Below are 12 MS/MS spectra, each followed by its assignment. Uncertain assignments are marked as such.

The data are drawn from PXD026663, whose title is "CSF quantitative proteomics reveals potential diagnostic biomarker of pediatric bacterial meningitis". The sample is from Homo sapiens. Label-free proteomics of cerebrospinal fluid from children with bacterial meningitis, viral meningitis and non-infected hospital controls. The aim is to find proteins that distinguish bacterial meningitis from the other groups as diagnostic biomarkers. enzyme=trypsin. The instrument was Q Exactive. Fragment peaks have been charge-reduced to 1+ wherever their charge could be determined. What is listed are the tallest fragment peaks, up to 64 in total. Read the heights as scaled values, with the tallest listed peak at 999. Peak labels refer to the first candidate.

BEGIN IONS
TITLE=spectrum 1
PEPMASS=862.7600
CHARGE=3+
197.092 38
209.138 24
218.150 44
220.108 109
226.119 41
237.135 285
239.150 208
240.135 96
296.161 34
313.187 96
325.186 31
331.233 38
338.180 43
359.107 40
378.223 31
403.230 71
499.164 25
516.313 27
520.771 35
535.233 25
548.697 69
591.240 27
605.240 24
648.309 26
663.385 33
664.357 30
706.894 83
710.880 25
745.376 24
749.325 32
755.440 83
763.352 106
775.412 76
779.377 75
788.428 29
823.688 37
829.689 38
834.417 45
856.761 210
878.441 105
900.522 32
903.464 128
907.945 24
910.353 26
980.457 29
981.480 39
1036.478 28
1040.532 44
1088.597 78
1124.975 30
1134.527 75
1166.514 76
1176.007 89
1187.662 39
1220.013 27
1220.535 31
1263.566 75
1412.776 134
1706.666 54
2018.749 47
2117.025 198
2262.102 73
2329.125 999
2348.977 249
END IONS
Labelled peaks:
775.412  y7
903.464  y8 +Q
1040.532  y9 +H
520.771  y9^2
907.945  y16^2
981.480  y17^2 +F
1166.514  b10
1036.478  b18^2
239.150  b2-18
240.135  b2-17
226.119  b4-18^2
856.761  precursor-18^3
Best candidate: QKPDGVFQEDAPVIHQEMIGGLR with a sodium ion in place of a proton (+21.982 Da) (unlocalised)
Confidence: low, 40%

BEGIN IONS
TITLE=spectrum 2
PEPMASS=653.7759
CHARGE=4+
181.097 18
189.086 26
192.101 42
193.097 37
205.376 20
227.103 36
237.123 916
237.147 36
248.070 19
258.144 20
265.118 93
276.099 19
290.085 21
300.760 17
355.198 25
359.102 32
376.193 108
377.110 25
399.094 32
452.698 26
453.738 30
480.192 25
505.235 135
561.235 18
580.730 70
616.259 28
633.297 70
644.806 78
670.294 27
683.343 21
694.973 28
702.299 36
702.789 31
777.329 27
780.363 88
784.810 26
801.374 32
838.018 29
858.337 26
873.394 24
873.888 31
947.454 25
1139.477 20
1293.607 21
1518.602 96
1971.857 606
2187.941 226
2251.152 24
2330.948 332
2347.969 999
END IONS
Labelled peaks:
376.193  y3 +SNR
505.235  y4 +E
633.297  y5 +Q
780.363  y6 +F
580.730  y9^2 +NE[Cation:Na]D
702.299  y11^2 +KD
1518.602  y12 +D
873.394  y14^2 +KV
1971.857  y16 +PE
2187.941  y18 +SE
2347.969  y19 +C[Carbamidomethyl]
265.118  b2 +TY
2330.948  y19-17
237.123  a2
227.103  EP internal
248.070  C[Carbamidomethyl]S internal
258.144  EK internal
355.198  PEK internal
359.102  C[Carbamidomethyl]SE-18 internal
377.110  C[Carbamidomethyl]SE internal
873.888  y14^2 isotope
Best candidate: TYC[Carbamidomethyl]SEPEKVDKDNEDFQESNR plus a sodium ion in place of a proton (+21.982 Da), site not determined
Confidence: high, 90%

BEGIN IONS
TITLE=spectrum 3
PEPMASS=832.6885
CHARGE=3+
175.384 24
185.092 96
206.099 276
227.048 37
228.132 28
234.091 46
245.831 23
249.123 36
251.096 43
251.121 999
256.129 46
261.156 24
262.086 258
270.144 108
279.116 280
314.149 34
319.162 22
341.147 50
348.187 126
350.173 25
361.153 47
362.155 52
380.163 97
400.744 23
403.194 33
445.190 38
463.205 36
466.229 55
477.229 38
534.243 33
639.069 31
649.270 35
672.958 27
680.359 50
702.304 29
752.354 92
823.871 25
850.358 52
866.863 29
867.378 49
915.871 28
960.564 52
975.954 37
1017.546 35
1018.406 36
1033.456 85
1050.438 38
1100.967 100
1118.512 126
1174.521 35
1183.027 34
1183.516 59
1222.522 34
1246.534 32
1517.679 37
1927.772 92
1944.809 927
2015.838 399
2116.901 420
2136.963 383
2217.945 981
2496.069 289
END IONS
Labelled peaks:
261.156  y2 +NK
348.187  y3 +S
477.229  y4 +E
752.354  y6 +FQ
867.378  y7 +D
1018.406  y8 +E[Cation:Na]
866.863  y14^2
1944.809  y16 +PD
2015.838  y17 +A
2116.901  y18 +T
2217.945  y19 +T
279.116  b2 +MF
380.163  b3 +T
850.358  y7-17
915.871  y15-17^2
1927.772  y16-17
1050.438  y18-17^2
1100.967  y19-17^2
362.155  b3-18
463.205  b4-18
534.243  b5-18
251.121  a2
228.132  QV internal
249.123  FT internal
270.144  TAP internal
341.147  PDQ internal
350.173  FTT internal
Best candidate: MFTTAPDQVDKEDEDFQESNK + a sodium ion in place of a proton (+21.982 Da) (site open)
Confidence: high, 90%

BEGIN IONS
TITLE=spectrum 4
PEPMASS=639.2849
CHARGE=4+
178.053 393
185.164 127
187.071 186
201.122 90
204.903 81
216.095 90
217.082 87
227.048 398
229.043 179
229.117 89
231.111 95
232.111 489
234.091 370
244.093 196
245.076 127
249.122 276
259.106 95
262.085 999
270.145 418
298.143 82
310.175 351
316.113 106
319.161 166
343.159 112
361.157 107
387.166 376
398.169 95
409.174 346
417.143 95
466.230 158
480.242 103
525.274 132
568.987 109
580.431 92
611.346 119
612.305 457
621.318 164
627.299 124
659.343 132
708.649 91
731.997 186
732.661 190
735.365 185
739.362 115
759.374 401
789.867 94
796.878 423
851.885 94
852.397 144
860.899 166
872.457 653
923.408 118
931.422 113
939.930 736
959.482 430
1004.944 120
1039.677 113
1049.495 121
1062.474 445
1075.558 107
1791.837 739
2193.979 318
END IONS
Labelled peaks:
319.161  y3 +GDK
466.230  y4 +F
659.343  y11^2
739.362  y12^2 +C[Carbamidomethyl]
860.899  y14^2 +EN
1791.837  y15 +A
939.930  y16^2 +S
2193.979  y19 +ADE
731.997  y19^3
262.085  b2 +TC[Carbamidomethyl]
361.157  b3 +V
851.885  y14-18^2
852.397  y14-17^2
931.422  y16-17^2
234.091  a2
316.113  ADE internal
Best candidate: TC[Carbamidomethyl]VADESAENC[Carbamidomethyl]DKSLH[Carbamidomethyl]TLFGDK
Confidence: very low, 20%
Next best: TC[Carbamidomethyl]VADESAENC[Carbamidomethyl]DK[Carbamidomethyl]SLHTLFGDK (very low, 15%); TC[Carbamidomethyl]VADESAENC[Carbamidomethyl]D[Carbamidomethyl]KSLHTLFGDK (very low, 5%)
The doubt is over which residue is modified.

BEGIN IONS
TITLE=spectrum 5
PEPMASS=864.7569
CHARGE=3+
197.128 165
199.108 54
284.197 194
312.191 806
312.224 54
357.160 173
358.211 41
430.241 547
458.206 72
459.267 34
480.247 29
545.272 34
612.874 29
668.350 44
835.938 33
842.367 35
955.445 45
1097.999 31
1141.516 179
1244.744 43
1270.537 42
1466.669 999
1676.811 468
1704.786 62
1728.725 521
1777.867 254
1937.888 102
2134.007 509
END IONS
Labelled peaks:
430.241  y4
545.272  y5 +D
842.367  y7 +C[Carbamidomethyl]H
955.445  y8 +L
1141.516  y10 +GE
1270.537  y11 +E
1466.669  y13 +PV
1676.811  y15 +PL
1777.867  y16 +T
1937.888  y17 +C[Carbamidomethyl]
2134.007  y19 +PV
199.108  b2 +[Formyl]-GL
312.191  b3 +L
459.267  b4 +F
284.197  a3
197.128  PV internal
357.160  PVC[Carbamidomethyl] internal
358.211  LFP internal
458.206  PVC[Carbamidomethyl]T internal
668.350  PVC[Carbamidomethyl]TPL internal
Best candidate: [Formyl]-GLLFPVC[Carbamidomethyl]TPLPVEGELC[Carbamidomethyl]HDPASR
Confidence: high, 85%

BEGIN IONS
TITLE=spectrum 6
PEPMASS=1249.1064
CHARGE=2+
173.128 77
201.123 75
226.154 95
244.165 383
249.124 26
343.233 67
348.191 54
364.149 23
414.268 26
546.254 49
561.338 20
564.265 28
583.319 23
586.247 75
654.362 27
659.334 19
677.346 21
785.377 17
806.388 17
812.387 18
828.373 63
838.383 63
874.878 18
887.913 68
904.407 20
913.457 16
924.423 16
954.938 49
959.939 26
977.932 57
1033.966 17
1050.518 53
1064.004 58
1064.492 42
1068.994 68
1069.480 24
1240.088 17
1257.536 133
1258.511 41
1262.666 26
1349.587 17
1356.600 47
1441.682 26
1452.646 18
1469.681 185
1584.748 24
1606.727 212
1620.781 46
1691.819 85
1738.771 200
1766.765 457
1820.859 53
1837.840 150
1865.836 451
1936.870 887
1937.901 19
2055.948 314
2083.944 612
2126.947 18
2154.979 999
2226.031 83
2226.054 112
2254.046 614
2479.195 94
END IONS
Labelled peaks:
244.165  y2 +PK
343.233  y3 +V
414.268  y4 +A
561.338  y5 +F
1620.781  y14
1691.819  y15 +A
1820.859  y16 +E
201.123  b2 +SL
348.191  b3 +F
564.265  b5 +TD
677.346  b6 +L
806.388  b7 +E
1257.536  b11
1356.600  b12 +V
1469.681  b13 +L
1606.727  b14 +H
1766.765  b15 +C[Carbamidomethyl]
1865.836  b16 +V
1936.870  b17 +A
2083.944  b18 +F
2154.979  b19 +A
2254.046  b20 +V
226.154  y2-18
546.254  b5-18
659.334  b6-18
1452.646  b13-17
874.878  b15-18^2
924.423  b16-18^2
959.939  b17-18^2
1033.966  b18-17^2
1068.994  b19-18^2
1069.480  b19-17^2
173.128  a2
1441.682  a13
1738.771  a15
1837.840  a16
2055.948  a18
2226.054  a20
1240.088  precursor-18^2
249.124  FT internal
364.149  FTD internal
Best candidate: SLFTDLEAENDVLHC[Carbamidomethyl]VAFAVPK with a sodium ion in place of a proton (+21.982 Da) (unlocalised)
Confidence: high, 90%

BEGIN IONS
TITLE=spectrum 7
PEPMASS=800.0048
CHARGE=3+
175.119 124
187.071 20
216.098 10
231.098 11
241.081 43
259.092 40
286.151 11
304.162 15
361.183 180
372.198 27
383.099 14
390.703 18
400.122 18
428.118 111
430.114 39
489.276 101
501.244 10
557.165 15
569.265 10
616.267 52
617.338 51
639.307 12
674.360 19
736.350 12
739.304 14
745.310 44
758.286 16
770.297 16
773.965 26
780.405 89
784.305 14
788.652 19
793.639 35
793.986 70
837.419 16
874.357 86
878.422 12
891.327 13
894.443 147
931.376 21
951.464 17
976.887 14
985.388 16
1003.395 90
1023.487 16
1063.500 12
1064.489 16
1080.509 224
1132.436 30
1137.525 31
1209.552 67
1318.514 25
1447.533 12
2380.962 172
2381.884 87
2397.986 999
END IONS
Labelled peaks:
175.119  y1 +R
304.162  y2 +E
361.183  y3 +G
489.276  y4 +K
617.338  y5 +Q
780.405  y6 +Y
390.703  y6^2
894.443  y7 +N
1080.509  y8 +E[Carbamidomethyl]
1137.525  y9 +G
569.265  y9^2
216.098  b2 +SQ
372.198  b3 +R
501.244  b4 +E
616.267  b5 +D
745.310  b6 +E
874.357  b7 +E
1003.395  b8 +E
1132.436  b9 +E
1318.514  b11 +EG
286.151  y2-18
985.388  b8-18
2397.986  precursor
187.071  EG internal
231.098  EE-28 internal
241.081  EE-18 internal
259.092  EE internal
Best candidate: SQREDEEEEEGE[Carbamidomethyl]NYQKGER
Confidence: very low, 25%
Next best: SQREDEEEEE[Carbamidomethyl]GENYQKGER (very low, 25%); SQREDEEEE[Carbamidomethyl]EGENYQKGER (very low, 20%)
The doubt is over which residue is modified.

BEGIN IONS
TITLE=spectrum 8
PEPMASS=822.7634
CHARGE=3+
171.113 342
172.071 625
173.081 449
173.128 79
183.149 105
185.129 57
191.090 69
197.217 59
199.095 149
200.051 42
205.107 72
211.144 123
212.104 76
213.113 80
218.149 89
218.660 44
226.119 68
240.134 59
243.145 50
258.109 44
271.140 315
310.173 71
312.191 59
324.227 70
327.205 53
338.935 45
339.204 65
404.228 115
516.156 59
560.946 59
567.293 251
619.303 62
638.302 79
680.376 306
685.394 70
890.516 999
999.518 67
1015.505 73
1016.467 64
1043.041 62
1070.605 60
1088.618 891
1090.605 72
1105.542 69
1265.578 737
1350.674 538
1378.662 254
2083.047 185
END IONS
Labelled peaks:
218.149  y2 +AK
404.228  y3 +W
567.293  y4 +Y
680.376  y5 +I
890.516  y7 +PI
1088.618  y9 +PT
2083.047  y18
172.071  b2 +GN
271.140  b3 +V
1265.578  b12
1378.662  b13 +L
1070.605  y9-18
243.145  a3
1350.674  a13
171.113  GL internal
183.149  LP-28 internal
185.129  IA internal
211.144  LP internal
258.109  AEG internal
312.191  LPT internal
324.227  PII internal
327.205  NVL internal
685.394  PTPIIY internal
Best candidate: GNVLSLEC[Carbamidomethyl]IAEGLPTPIIYWAK, carrying a sodium ion in place of a proton (+21.982 Da) at an undetermined site
Confidence: low, 40%

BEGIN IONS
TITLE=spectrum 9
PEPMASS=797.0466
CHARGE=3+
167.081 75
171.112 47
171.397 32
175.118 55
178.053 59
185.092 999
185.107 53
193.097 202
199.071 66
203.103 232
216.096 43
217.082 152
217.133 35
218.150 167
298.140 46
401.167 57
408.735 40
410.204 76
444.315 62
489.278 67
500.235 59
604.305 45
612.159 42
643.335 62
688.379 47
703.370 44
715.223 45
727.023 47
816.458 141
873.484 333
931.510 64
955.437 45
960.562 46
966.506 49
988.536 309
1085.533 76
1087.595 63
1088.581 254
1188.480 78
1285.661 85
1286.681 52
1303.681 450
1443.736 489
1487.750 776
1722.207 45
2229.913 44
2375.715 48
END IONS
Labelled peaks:
489.278  y3 +RE[Carbamidomethyl]K
604.305  y4 +D
703.370  y5 +V
816.458  y6 +L
408.735  y6^2
873.484  y7 +G
1088.581  y9 +SQ
1188.480  b12
Best candidate: YPGPQAEGDSEGLSQGLVDRE[Carbamidomethyl]K
Confidence: very low, 35%

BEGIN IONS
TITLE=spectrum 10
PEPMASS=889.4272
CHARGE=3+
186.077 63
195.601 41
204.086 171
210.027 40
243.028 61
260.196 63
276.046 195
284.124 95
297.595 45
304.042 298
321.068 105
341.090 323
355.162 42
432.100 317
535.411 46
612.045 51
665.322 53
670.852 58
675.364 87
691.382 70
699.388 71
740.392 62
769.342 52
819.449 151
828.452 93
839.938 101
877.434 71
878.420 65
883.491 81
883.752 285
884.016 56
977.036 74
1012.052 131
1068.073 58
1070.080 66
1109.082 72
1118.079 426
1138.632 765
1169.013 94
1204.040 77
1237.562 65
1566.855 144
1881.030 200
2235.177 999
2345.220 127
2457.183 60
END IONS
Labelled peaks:
260.196  y2 +LK
828.452  y9
1138.632  y12 +PGR
1566.855  y16
819.449  y17^2 +A
883.491  y18^2 +K
1881.030  y19 +D
1012.052  y21^2 +AA
2235.177  y23 +PD
1118.079  y23^2
304.042  b2 +C[Pyro-carbamidomethyl]C[Carbamidomethyl]
432.100  b3 +Q
1204.040  b24^2
1109.082  y23-18^2
2345.220  y24-18
276.046  a2
883.752  precursor-17^3
284.124  PDA internal
355.162  PDAA internal
Best candidate: C[Pyro-carbamidomethyl]C[Carbamidomethyl]QPDAADKASVLEPGRPASAGNALK
Confidence: low, 40%

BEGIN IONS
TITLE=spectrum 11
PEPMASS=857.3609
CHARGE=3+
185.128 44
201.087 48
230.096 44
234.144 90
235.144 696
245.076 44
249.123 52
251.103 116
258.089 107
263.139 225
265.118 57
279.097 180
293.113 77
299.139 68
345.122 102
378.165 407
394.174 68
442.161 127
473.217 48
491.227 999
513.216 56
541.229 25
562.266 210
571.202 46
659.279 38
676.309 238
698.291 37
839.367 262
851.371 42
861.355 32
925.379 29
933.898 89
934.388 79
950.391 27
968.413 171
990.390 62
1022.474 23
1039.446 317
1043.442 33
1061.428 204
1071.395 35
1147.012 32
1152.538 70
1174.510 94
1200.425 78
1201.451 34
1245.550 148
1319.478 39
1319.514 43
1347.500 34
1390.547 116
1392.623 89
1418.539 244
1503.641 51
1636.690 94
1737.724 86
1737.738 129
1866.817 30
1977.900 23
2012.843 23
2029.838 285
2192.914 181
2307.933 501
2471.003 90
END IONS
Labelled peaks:
234.144  y2 +SK
394.174  y3 +C[Carbamidomethyl]
491.227  y4 +P
562.266  y5 +A
676.309  y6 +N
839.367  y7 +Y
968.413  y8 +E
1039.446  y9 +A
1152.538  y10 +I
1636.690  y14
1737.738  y15 +T
933.898  y16^2 +E
2029.838  y17 +Y
2192.914  y18 +Y
2307.933  y19 +D
2471.003  y20 +Y
263.139  b2 +VY
378.165  b3 +D
541.229  b4 +Y
934.388  b7 +YET
1200.425  b9 +DE[Cation:Na]
1347.500  b10 +F
1418.539  b11 +A
473.217  y4-18
659.279  y6-17
950.391  y8-18
1503.641  y13-18
925.379  y16-17^2
2012.843  y17-17
235.144  a2
1319.514  a10
1390.547  a11
185.128  AI internal
201.087  AE internal
230.096  PC[Carbamidomethyl]-28 internal
251.103  YD-28 internal
258.089  PC[Carbamidomethyl] internal
265.118  YE-28 internal
279.097  YD internal
293.113  YE internal
345.122  PC[Carbamidomethyl]S internal
442.161  YDY internal
571.202  DYYE internal
Best candidate: VYDYYETDEFAIAEYNAPC[Carbamidomethyl]SK plus a sodium ion in place of a proton (+21.982 Da), site not determined
Confidence: high, 90%

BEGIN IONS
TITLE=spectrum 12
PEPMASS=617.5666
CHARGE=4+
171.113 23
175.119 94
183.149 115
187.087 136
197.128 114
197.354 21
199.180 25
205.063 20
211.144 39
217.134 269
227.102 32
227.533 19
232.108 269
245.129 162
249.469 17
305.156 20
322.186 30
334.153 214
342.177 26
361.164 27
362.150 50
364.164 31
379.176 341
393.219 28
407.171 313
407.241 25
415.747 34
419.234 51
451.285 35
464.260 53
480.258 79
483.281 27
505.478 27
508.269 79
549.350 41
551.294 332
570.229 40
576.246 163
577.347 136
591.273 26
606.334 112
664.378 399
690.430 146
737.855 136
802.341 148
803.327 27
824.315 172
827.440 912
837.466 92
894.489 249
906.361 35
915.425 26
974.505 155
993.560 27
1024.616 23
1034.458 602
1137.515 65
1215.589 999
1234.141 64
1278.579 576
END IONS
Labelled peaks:
364.164  y3 +GC[Carbamidomethyl]K
576.246  y5 +PD
824.315  y7 +PE[Cation:Na]
1034.458  y9 +PI
591.273  y10^2 +F
1278.579  y11 +P
737.855  y13^2 +PV
171.113  b2 +AV
407.241  b4 +VH
464.260  b5 +G
577.347  b6 +I
690.430  b7 +L
837.466  b8 +M[Oxidation]
419.234  b8^2
894.489  b9 +G
993.560  b10 +V
549.350  a6
Best candidate: AVVHGILM[Oxidation]GVPVPFPIPEPDGC[Carbamidomethyl]K plus a sodium ion in place of a proton (+21.982 Da), site not determined
Confidence: high, 90%